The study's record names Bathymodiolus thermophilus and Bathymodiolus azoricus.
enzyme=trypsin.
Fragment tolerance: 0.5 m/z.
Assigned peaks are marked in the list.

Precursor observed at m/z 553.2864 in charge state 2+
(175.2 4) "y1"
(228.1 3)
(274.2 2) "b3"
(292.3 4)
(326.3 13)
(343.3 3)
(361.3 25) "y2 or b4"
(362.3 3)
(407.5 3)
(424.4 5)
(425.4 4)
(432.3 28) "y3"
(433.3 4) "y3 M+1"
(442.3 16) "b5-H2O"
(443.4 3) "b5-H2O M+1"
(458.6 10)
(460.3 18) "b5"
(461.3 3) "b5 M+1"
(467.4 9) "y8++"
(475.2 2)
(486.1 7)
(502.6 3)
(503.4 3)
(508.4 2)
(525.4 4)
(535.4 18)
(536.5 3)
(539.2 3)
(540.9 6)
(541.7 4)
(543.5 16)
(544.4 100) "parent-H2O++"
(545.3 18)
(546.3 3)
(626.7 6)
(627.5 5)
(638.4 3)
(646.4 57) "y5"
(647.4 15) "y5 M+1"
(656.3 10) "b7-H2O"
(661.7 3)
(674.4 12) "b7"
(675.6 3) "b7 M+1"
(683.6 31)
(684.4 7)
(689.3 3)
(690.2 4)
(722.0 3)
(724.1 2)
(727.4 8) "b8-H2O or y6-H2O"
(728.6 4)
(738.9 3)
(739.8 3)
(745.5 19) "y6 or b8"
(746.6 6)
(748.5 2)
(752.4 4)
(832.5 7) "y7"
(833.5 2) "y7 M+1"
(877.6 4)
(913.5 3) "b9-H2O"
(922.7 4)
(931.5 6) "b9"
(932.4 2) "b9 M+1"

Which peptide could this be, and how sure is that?
GDTSVTLAWR
Assignment confidence: confident